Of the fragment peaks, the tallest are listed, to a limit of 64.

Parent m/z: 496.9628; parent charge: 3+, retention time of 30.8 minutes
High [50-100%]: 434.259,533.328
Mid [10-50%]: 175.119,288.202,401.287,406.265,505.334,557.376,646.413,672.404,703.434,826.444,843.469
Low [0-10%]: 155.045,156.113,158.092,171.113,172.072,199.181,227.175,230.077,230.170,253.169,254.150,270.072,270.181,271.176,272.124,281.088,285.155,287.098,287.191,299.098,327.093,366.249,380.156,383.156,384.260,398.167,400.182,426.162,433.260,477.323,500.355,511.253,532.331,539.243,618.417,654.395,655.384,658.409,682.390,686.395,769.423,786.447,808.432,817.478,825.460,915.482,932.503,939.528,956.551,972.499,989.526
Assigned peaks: b3+ (533.328); b2+ (434.259); y5+ (557.376); y3+ (401.287); a3+ (505.334); y1+ (175.119); b4+ (646.413); a2+ (406.265); y8+ (843.469); y6+ (672.404); b5+ (703.434); y8-NH3+ (826.444); y2+ (288.202); b1+ (287.191); y4+ (500.355); y7+ (786.447); y2-NH3+ (271.176); GN internal (172.072); y3-NH3+ (384.260); GND internal (287.098); ND internal (230.077); a4+ (618.417); LL-CO internal (199.181); cleaved tag (230.170); b8+ (989.526); VLG internal (270.181); y8-H2O+ (825.460); y1-NH3+ (158.092); DGV internal (272.124); b8-NH3+ (972.499); y7-NH3+ (769.423); LL internal (227.175); b6+ (817.478); y6-H2O+ (654.395); LG internal (171.113); y9-NH3+ (939.528); y9+ (956.551); b7-NH3+ (915.482); LGND internal (400.182); LGN internal (285.155); b7+ (932.503)
First choice: (tmt)-GFVLGNDGVLLR (almost certain, 99%)
Modifications: a TMT 6/10/11-plex tag on the N-terminus; Precursor mass error: +0.2 ppm; Share of listed intensity explained: 91%; Measured neutral mass: 1487.867 Da

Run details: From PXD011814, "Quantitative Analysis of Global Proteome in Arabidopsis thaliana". Species: Arabidopsis thaliana. The sample: material: seedling. The protease here was trypsin. These are HCD spectra acquired on Q Exactive.